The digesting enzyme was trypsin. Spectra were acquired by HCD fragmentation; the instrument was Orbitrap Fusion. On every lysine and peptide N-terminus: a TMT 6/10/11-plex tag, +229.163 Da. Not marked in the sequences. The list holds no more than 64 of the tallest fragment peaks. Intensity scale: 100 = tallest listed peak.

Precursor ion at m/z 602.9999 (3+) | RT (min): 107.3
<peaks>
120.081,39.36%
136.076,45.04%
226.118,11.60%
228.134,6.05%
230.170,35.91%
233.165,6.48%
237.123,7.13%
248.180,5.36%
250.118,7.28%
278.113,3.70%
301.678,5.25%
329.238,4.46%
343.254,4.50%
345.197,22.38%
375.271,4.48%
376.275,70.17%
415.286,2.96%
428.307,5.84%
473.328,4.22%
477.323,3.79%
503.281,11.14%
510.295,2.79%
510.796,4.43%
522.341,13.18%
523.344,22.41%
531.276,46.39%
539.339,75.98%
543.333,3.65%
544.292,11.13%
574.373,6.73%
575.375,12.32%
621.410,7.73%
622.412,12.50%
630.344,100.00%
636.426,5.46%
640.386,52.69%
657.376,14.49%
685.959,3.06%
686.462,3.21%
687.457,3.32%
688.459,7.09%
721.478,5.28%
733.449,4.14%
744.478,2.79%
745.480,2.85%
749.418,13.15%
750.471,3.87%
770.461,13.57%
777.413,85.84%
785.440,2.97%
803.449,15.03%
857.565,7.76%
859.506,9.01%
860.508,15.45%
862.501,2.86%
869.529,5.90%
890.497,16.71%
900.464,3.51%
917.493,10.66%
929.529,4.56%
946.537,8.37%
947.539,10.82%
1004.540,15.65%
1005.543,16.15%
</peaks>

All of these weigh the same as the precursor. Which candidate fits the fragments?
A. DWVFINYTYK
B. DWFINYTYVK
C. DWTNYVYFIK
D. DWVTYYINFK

Pick A, DWVFINYTYK. Number of matched b and y ions: 11 for A, 3 for B, 4 for C and 6 for D.

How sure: very high
Peak identities: 120.08 imm. F, 136.08 imm. Y, 228.13 int IN, 230.17 tag ion, 250.12 int NY-CO, 278.11 int NY, 345.20 b_1, 376.28 y_1, 503.28 a_2, 531.28 b_2, 539.34 y_2, 630.34 b_3, 640.39 y_3, 749.42 a_4, 777.41 b_4, 785.44 y_4-H2O, 803.45 y_4, 862.50 a_5, 890.50 b_5, 900.46 y_5-NH3, 917.49 y_5, 1004.54 b_6, 1005.54 b_6 isotope